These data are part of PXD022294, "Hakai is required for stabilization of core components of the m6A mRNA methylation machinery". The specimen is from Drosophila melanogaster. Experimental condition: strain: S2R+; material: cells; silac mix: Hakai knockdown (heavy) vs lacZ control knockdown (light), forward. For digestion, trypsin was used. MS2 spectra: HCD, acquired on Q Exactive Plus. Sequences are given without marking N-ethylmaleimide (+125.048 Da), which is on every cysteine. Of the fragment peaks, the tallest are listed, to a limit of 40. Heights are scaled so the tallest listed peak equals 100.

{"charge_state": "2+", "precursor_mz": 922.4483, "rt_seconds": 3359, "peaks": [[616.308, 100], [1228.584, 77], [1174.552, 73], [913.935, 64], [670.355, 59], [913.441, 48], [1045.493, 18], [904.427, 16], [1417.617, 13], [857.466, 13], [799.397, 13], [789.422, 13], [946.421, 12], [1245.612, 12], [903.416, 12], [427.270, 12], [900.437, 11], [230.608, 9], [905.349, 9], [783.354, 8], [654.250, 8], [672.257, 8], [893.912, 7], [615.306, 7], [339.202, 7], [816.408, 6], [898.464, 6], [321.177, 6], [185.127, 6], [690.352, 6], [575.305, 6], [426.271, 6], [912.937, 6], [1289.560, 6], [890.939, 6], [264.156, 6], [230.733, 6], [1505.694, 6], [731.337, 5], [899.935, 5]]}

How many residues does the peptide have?
Residue count: 15.

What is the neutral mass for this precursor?
1842.882 Da, from (m/z − 1.00728) × 2.

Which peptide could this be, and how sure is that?
IFR(+10.01)QDEVSQDYNGPR(+10.01)
How sure: 99%

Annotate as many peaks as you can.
[(616.308, "y5"), (1228.584, "b10"), (913.935, "precursor-NH3^2"), (670.355, "b5"), (913.441, "precursor-H2O^2"), (1045.493, "y9"), (1417.617, "y12"), (799.397, "b6"), (946.421, "y8"), (427.270, "b3"), (339.202, "y3"), (898.464, "b7"), (185.127, "y1"), (1289.560, "y11"), (1505.694, "b12"), (731.337, "y6")]